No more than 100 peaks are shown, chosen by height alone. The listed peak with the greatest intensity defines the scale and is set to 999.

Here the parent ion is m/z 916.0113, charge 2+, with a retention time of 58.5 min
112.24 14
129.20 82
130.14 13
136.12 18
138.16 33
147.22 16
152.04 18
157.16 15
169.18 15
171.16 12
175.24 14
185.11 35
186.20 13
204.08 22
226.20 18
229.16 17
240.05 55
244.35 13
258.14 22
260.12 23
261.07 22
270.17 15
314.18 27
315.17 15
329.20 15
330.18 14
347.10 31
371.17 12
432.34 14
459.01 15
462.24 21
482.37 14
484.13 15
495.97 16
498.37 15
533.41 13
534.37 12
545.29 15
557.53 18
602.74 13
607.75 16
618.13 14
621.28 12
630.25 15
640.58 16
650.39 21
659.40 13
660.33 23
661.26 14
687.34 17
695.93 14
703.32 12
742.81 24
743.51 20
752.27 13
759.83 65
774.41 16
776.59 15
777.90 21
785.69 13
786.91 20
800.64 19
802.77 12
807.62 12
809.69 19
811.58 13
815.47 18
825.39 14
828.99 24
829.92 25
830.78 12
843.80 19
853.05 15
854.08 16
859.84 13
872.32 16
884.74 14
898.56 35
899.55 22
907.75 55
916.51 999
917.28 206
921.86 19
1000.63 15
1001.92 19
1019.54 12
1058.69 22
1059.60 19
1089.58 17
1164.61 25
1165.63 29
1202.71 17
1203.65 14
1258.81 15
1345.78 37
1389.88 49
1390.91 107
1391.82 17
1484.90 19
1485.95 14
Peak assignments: y1 at 147.22; y2 at 260.12; y3 at 347.10; y4 at 462.24; y5 at 533.41; y7 at 703.32; y8 at 774.41; y11 at 1164.61; y13 at 1389.88; y14 2+ at 759.83; b2 at 185.11; b3 at 314.18; b14 at 1484.90; y1-H2O at 129.20; y3-H2O at 329.20; y10-H2O at 1089.58; b6-NH3 at 650.39; a2 at 157.16; b14 isotope at 1485.95
Suggested sequence: LAEKPKGWFAGLADSIK (0.99)
Modified residues: none; Monoisotopic mass: 1830.0040 Da; Precursor mass error: +2.2 ppm; Matched intensity: 16%; Cleavages seen: 11 of 16; Protein: Adenosylhomocysteinase (ahcY, A9VYP7); Location: 173-189; Observed mass: 1830.008 Da; Order not shown by the fragments: L1-A2, P5-K6, G7-F9, G11-L12

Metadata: The sample derives from Methylorubrum extorquens PA1. The sample: strain: PA1; material: bacterial cells. Cleavage enzyme: trypsin. Acquisition: HCD on Orbitrap Fusion. MS2 resolution: low (0.5 m/z tolerance).